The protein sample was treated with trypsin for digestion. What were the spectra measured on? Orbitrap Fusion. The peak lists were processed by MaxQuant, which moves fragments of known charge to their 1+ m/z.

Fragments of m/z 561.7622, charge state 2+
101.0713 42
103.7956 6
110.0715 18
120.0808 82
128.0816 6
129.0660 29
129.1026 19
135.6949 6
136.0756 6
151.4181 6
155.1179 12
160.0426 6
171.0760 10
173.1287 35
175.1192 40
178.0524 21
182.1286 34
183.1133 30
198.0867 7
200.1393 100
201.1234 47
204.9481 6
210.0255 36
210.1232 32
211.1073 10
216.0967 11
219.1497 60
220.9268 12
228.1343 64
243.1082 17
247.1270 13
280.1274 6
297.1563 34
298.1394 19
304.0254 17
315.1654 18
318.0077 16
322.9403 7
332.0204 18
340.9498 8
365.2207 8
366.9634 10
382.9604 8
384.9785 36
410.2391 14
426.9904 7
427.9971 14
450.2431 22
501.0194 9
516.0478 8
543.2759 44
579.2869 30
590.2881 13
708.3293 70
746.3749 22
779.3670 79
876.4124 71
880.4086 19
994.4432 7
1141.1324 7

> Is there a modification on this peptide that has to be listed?
Modifications to report: none.

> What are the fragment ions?
y(1) +R 175.1192, y(3) +FQ 450.2431, y(4) +E 579.2869, y(5) +E 708.3293, y(6) +A 779.3670, y(7) +T 880.4086, y(8) +N 994.4432, b(2) +GA 129.0660, b(3) +N 243.1082, a(2) 101.0713, F immonium 120.0808

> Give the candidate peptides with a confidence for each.
GANTAEEFQR (very high)

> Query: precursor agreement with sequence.
Expected m/z 561.7624; deviation -0.3 ppm.

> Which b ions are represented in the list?
b2 and b3.